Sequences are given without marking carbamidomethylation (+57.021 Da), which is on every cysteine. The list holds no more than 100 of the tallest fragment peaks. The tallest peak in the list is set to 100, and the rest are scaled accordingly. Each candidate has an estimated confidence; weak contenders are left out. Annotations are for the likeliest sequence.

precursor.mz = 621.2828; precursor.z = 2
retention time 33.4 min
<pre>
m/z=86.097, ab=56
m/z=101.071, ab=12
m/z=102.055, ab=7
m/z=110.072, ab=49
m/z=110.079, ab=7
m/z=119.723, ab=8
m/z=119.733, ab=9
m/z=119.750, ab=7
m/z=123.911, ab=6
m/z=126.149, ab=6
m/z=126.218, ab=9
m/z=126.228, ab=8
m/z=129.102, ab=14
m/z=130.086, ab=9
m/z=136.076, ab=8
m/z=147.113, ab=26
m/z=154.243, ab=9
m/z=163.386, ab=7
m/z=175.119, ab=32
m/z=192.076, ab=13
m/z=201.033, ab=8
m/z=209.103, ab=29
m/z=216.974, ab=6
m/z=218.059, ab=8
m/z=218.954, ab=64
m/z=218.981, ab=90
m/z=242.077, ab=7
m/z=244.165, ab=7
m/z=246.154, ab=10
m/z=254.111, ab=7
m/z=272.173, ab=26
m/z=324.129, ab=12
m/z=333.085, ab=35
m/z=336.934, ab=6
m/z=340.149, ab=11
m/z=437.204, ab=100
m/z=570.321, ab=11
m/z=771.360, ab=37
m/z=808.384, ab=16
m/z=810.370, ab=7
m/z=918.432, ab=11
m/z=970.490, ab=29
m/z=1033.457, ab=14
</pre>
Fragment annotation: 175.119 y1 +R; 272.173 y2 +P; 771.360 y7; 918.432 y8 +F; 1033.457 y9 +D; 209.103 b2 +AH; 324.129 b3 +D; 340.149 b6-H2O++; 102.055 imm. E; 110.072 imm. H
Sequence: AHDFPEGSEPR (confidence 99%)
Molecular formula: C53H76N16O19; Calculated mass: 1240.5473 Da; Error: +3.0 ppm; Explained intensity: 27%; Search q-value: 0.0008; Source protein: Ubiquitin thioesterase otubain-like (CG4968, Q9VL00); Residues: 236-246; Measured neutral mass: 1240.551 Da

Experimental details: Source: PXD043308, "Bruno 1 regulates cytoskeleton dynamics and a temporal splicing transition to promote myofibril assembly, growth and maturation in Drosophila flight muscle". The sample is from Drosophila melanogaster. Recorded for this sample: material: flight muscle. Proteolysis was carried out with trypsin. Spectra from Q Exactive HF, fragmentation method HCD.